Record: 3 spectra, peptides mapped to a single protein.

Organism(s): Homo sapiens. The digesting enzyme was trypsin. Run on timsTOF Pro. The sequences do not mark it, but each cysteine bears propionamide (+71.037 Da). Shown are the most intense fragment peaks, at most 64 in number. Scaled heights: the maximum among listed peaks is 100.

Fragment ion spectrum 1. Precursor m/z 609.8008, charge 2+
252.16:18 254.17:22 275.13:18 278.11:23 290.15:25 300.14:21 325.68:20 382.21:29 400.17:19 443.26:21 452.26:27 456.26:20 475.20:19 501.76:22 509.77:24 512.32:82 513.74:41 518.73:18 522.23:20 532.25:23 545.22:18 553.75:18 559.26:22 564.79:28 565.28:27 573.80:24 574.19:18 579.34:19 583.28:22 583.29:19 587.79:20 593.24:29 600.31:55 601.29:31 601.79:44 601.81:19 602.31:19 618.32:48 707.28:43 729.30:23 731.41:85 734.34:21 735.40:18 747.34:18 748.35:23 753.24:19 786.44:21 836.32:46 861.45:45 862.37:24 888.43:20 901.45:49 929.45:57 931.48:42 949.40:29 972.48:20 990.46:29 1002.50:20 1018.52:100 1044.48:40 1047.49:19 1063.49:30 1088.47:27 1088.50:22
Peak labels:
290.15 y2
593.24 y4
707.28 y5
836.32 y6
949.40 y7
475.20 y7++
512.32 b4
929.45 b7
1044.48 b8
513.74 b8-H2O++
901.45 a7
601.29 parent-NH3++
601.79 parent-NH3++ iso1
Potential peptides:
#1 LRLENCEDR: secure

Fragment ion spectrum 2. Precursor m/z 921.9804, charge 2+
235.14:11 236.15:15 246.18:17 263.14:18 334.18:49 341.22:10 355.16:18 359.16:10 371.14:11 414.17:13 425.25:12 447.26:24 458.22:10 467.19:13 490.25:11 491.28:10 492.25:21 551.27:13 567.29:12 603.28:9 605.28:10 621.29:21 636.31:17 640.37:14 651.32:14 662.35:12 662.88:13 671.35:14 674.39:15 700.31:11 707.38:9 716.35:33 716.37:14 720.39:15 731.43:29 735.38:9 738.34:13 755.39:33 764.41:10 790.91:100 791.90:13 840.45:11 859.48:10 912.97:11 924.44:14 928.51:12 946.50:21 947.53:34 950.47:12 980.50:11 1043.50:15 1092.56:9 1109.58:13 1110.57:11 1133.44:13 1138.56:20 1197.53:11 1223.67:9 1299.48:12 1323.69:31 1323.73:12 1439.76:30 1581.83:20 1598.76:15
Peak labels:
246.18 y2
490.25 y4
731.43 y6
859.48 y7
1109.58 y9
1323.73 y11
662.35 y11++
755.39 y13++
790.91 y14++
840.45 y15++
263.14 b2
334.18 b3
621.29 b6
928.51 y8-H2O
1092.56 y9-NH3
603.28 b6-H2O
716.37 b7-H2O
235.14 a2
912.97 parent-H2O++
359.16 internal-AADT
492.25 internal-LYSQ
Potential peptides:
#1 YVAADTLYSQIKEDVK: secure

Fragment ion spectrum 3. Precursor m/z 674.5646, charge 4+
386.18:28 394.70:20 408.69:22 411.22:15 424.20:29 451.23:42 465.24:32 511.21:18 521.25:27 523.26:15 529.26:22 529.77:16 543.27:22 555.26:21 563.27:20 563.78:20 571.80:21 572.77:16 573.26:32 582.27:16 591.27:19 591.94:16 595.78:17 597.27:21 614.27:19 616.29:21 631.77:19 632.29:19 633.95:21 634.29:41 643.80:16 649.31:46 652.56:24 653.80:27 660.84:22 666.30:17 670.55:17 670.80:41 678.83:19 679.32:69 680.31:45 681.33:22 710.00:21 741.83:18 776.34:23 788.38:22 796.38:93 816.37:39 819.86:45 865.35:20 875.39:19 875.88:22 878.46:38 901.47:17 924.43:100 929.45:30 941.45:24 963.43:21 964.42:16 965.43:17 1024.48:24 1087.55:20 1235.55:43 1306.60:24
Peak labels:
521.25 y4
649.31 y5
796.38 y6
924.43 y7
1235.55 y10
1306.60 y11
653.80 y11++
776.34 y13++
819.86 y14++
875.39 y22+++
679.32 b6
816.37 b7
408.69 b7++
929.45 b8
465.24 b8++
529.26 b9++
572.77 b10++
591.27 b16+++
633.95 b17+++
632.29 y5-NH3
563.78 b10-H2O++
788.38 a7
901.47 a8
634.29 b17+++ iso1
Potential peptides:
#1 AENHVQHLQSACASSHQFQQMSR: secure

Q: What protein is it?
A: Dystonin (DST, Q03001).